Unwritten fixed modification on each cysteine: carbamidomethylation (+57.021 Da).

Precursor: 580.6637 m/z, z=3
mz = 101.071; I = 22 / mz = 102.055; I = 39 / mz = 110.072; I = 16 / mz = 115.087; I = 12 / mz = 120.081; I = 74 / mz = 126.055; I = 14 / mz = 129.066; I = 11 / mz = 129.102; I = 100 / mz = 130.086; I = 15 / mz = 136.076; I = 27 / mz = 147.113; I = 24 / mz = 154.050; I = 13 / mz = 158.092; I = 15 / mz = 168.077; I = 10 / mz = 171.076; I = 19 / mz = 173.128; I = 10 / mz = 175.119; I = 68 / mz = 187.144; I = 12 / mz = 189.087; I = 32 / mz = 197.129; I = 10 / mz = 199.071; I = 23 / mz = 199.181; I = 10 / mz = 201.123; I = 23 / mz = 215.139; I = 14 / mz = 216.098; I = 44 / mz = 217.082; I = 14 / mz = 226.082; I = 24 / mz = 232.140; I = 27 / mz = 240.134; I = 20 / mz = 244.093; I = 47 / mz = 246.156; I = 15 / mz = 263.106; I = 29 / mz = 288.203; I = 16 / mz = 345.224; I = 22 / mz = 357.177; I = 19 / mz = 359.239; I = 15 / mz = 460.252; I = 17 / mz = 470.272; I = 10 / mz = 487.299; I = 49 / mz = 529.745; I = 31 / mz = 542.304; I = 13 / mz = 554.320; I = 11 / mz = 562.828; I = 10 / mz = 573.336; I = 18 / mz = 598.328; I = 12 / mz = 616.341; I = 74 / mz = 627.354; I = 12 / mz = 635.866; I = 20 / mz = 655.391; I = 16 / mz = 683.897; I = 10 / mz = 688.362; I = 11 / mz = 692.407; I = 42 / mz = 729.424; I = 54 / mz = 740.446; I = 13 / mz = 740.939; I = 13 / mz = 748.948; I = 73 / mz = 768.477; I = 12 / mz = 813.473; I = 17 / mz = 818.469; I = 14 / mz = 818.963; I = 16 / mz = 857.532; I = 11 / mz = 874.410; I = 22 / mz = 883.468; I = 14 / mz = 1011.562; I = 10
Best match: NELIRQEKLEQLAR (very strong)
Modified residues: none | Formula: C74H130N24O24 | Bond coverage: 11 of 13 | Neutral mass: 1738.969 Da | Residues whose order the peaks leave open: R5-E7
Ions assigned: 616.341 is y5; 748.948 is y12++; 175.119 is y1; 729.424 is y6; 487.299 is y4; 244.093 is b2; 216.098 is a2; 692.407 is y11++; 102.055 is imm(E); 226.082 is b2-H2O; 101.071 is imm(Q); 635.866 is y10++; 357.177 is b3; 813.473 is y13++; 359.239 is y3; 246.156 is y2; 158.092 is y1-NH3; 883.468 is b7; 542.304 is int. RQEK; 740.446 is y12-NH3++; 627.354 is b10++; 598.328 is y5-H2O; 857.532 is y7; 554.320 is b9-NH3++; 562.828 is b9++; 683.897 is y11-NH3++; 1011.562 is b8; 470.272 is y4-NH3

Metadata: The sample comes from Homo sapiens. Conditions of this sample: material: peripheral blood mononuclear cells; treatment: untreated control; extract: nuclear proteins; method: Q Exactive LC-MS/MS. enzyme=trypsin. Precursors were fragmented using HCD.